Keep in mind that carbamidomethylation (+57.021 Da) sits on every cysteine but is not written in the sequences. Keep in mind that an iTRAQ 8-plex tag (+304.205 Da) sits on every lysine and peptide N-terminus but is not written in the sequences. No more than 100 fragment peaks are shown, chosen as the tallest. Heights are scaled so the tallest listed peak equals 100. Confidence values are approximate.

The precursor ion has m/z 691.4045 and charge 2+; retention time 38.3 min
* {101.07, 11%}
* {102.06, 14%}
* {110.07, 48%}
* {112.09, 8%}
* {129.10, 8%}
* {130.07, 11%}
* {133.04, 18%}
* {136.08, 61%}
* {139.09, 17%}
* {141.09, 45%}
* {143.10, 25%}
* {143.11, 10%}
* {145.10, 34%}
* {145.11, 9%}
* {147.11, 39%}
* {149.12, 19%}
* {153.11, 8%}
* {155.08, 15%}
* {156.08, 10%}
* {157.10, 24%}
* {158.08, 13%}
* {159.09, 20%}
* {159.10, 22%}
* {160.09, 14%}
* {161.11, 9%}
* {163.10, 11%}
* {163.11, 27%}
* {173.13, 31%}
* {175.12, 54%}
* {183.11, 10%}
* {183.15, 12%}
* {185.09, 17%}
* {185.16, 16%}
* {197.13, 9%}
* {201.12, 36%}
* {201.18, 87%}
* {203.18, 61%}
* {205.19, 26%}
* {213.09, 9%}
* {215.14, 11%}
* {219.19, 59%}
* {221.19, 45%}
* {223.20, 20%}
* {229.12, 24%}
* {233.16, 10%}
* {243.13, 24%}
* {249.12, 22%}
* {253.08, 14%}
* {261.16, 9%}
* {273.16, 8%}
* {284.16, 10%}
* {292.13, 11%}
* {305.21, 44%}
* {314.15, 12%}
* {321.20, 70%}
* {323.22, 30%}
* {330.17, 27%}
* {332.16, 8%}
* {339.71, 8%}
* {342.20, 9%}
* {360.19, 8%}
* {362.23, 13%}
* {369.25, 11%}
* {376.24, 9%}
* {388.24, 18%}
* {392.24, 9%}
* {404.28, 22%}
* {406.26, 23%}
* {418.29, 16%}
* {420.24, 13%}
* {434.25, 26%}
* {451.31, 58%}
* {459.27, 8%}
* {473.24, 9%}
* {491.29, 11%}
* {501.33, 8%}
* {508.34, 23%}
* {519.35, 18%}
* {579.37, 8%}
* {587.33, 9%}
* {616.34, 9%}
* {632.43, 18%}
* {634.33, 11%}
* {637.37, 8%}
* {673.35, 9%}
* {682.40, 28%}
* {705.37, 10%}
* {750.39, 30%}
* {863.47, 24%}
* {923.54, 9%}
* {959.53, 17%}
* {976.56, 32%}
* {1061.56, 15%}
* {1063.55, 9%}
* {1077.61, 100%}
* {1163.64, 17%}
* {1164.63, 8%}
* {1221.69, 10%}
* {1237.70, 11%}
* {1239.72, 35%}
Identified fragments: 175.12 y1 +R; 360.19 y3 +AN; 459.27 y4 +V; 587.33 y5 +Q; 750.39 y6 +Y; 863.47 y7 +I; 976.56 y8 +L; 406.26 b1 +T; 519.35 b2 +L; 632.43 b3 +I; 923.54 b5 +YQ; 959.53 y8-NH3; 501.33 b2-H2O; 682.40 precursor-H2O++; 101.07 imm. Q; 112.09 imm. R-NH3; 136.08 imm. Y
Candidate: TLIYQVANR
Probability correct: 0.99
Theoretical neutral mass: 1380.8032 Da
Precursor error: -6.3 ppm
Matched intensity: 17%
Cleavages seen: 7 of 8
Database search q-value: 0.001
Neutral mass: 1380.794 Da
Order not shown by the fragments: A7-N8

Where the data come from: The sample was obtained from Penaeus vannamei. Shrimp (Penaeus vannamei) were injected with dsRNA against interferon regulatory factor (PvIRF) or control EGFP dsRNA, then infected with white spot syndrome virus 12 h later. Hepatopancreas was collected 12 h after infection, pooled into three subgroups per group, and profiled by iTRAQ quantitative proteomics. Sample conditions: material: hepatopancreas; treatment: white spot syndrome virus infection; time: 12 h post infection. Digestion protease: trypsin. Instrument = Q Exactive HF.